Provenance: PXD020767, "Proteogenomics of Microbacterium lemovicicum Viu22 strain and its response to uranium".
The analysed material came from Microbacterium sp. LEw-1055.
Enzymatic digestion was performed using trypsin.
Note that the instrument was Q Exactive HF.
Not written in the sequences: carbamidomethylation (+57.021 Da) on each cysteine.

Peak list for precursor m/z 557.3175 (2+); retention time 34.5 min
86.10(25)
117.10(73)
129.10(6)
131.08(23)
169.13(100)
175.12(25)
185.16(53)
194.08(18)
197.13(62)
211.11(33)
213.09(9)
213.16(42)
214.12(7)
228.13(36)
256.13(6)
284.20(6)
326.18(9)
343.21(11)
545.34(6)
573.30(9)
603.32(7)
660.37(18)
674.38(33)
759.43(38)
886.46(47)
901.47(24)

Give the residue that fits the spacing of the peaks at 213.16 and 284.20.
The two peaks differ by 71.04; this matches alanine (A), residue mass 71.04.

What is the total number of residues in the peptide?
11 residues.

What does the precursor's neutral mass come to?
That works out to 1112.620 Da: (m/z − 1.00728) × 2.

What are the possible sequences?
VLAASVTEPAR 99%

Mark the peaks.
175.12 y1 +R, 343.21 y3 +PA, 573.30 y5 +TE, 901.47 y9, 213.16 b2 +VL, 284.20 b3 +A, 326.18 y3-NH3, 185.16 a2, 86.10 L/I immonium

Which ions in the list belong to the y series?
y1, y3, y5 and y9.

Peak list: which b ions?
b2 and b3.